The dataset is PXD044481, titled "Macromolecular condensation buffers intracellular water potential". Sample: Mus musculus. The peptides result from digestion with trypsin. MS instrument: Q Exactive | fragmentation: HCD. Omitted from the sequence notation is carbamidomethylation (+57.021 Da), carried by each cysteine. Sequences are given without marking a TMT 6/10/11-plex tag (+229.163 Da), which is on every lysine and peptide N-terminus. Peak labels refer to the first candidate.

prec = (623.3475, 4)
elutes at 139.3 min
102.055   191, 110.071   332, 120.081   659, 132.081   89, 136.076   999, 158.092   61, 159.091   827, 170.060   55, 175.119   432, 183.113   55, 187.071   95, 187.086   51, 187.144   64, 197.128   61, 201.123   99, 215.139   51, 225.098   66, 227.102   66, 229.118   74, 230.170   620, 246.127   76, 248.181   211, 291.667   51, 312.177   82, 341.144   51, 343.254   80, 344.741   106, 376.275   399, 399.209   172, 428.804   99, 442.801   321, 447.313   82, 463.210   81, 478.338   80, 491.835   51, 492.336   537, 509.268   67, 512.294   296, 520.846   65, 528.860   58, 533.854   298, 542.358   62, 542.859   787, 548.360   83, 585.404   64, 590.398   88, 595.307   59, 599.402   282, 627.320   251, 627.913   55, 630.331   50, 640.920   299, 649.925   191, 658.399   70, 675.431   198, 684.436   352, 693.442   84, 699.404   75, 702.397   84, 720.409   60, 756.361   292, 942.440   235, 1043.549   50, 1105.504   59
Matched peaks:
102.055  Imm-E
110.071  Imm-H
136.076  Imm-Y
158.092  y1-NH3
159.091  Imm-W
175.119  y1
183.113  internal VT-H2O
187.144  internal TL-CO
197.128  internal PV
201.123  internal VT
215.139  internal TL
225.098  internal SH
229.118  internal DI
230.170  tag ion
312.177  y2
344.741  b2^2+
399.209  y3
442.801  b4^2+
463.210  y7-NH3^2+
492.336  b5^2+
512.294  y4
533.854  b6-H2O^2+
542.859  b6^2+
590.398  b7-H2O^2+
599.402  b7^2+
627.320  y5
640.920  b8-H2O^2+
649.925  b8^2+
684.436  b9-H2O^2+
693.442  b9^2+
756.361  y6
942.440  y7
1105.504  y8
What it could be:
1. TKPVVTLTSYWEDISHR (confident, 99%)
Modifications: only the fixed ones
Monoisotopic mass: 2489.3684 Da
Error: -3.0 ppm
Share of listed intensity explained: 73%
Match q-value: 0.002
Protein: Myoferlin (Myof, Q69ZN7)
Measured neutral mass: 2489.361 Da
Order not shown by the fragments: T1-K2, P3-V4